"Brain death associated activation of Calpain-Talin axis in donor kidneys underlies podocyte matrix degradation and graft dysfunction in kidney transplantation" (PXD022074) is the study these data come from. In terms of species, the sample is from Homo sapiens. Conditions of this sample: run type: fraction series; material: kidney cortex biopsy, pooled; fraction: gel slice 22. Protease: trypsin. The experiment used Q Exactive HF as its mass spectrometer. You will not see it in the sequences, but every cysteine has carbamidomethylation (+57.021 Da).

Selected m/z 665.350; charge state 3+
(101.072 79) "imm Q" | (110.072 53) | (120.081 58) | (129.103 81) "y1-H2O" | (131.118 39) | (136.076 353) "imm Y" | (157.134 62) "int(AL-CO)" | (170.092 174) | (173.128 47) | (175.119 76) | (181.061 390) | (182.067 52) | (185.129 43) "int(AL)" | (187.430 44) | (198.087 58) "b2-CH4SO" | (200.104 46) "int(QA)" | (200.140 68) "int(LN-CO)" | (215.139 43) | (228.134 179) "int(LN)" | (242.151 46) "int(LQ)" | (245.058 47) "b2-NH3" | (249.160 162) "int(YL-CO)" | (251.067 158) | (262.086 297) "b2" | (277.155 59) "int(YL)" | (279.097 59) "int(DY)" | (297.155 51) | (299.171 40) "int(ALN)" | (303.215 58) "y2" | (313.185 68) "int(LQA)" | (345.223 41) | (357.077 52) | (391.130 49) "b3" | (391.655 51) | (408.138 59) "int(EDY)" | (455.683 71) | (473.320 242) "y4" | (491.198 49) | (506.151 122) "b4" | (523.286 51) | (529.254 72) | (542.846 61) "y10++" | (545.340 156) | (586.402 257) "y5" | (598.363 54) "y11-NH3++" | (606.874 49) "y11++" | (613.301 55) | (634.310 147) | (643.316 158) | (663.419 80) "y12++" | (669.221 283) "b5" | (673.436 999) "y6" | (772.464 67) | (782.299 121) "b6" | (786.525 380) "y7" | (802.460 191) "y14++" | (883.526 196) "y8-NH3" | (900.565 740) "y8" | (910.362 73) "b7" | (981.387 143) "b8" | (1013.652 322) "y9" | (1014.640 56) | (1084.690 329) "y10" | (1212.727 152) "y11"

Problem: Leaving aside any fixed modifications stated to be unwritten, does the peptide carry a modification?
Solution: Reportable modification: yes; oxidation on M2.

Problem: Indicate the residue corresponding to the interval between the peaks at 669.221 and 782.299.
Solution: The difference is 113.078, which corresponds to leucine or isoleucine (L/I), residue mass 113.084.

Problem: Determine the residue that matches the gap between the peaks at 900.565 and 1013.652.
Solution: Gap of 113.087 observed, consistent with residue mass 113.084 for leucine or isoleucine (L/I).

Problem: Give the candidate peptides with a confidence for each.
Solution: NM(+15.99)EDYLQALNISLAVRK
Certainty: 0.99